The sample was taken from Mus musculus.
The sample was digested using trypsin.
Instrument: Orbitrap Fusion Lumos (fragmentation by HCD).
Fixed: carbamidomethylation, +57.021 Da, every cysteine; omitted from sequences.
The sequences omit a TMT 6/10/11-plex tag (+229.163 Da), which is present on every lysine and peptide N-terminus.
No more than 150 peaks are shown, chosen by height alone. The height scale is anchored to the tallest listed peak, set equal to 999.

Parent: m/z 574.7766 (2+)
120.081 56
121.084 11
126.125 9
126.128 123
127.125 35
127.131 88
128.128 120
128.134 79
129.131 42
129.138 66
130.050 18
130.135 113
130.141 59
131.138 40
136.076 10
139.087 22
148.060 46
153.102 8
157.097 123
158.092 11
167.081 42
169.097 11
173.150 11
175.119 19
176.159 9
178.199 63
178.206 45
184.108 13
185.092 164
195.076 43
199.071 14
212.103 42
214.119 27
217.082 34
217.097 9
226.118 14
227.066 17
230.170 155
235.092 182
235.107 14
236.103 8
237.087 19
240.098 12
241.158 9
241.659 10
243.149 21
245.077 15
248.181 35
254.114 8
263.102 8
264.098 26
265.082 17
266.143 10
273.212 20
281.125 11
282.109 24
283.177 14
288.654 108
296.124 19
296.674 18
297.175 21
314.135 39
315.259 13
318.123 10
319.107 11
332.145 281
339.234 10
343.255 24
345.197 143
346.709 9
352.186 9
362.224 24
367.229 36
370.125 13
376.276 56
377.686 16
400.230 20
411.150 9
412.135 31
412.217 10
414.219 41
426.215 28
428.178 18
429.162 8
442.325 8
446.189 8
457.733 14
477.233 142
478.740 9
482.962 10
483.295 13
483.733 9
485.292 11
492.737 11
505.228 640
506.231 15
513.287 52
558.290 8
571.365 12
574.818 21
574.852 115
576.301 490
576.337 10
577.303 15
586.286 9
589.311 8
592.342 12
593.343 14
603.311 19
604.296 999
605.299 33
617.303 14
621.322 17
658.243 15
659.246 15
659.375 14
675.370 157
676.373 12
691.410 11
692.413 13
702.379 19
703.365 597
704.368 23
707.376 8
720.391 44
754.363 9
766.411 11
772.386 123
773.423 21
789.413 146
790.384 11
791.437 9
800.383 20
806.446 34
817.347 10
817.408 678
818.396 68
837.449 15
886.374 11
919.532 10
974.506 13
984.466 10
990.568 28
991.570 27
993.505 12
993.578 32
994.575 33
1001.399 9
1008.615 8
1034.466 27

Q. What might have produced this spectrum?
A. DCVVNPSE
Confidence in the match: 0.99

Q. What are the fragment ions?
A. 148.060 is y(1) | 235.092 is y(2) | 332.145 is y(3) | 446.189 is y(4) | 345.197 is b(1) | 505.228 is b(2) | 604.296 is b(3) | 703.365 is b(4) | 817.408 is b(5) | 130.050 is y(1)-H2O | 217.082 is y(2)-H2O | 314.135 is y(3)-H2O | 428.178 is y(4)-H2O | 429.162 is y(4)-NH3 | 586.286 is b(3)-H2O | 800.383 is b(5)-NH3 | 984.466 is b(7)-NH3 | 477.233 is a(2) | 675.370 is a(4) | 789.413 is a(5) | 157.097 is int PS-CO | 167.081 is int PS-H2O | 184.108 is int NP-CO | 185.092 is int PS | 212.103 is int NP | 214.119 is int VN | 230.170 is tag ion | 126.125 is reporter ion | 126.128 is reporter ion | 127.125 is reporter ion | 127.131 is reporter ion | 128.128 is reporter ion | 128.134 is reporter ion | 129.131 is reporter ion | 129.138 is reporter ion | 130.135 is reporter ion | 130.141 is reporter ion | 131.138 is reporter ion | 506.231 is b(2) 13C | 605.299 is b(3) 13C | 676.373 is a(4) 13C | 704.368 is b(4) 13C

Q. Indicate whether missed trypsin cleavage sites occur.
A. Zero missed sites.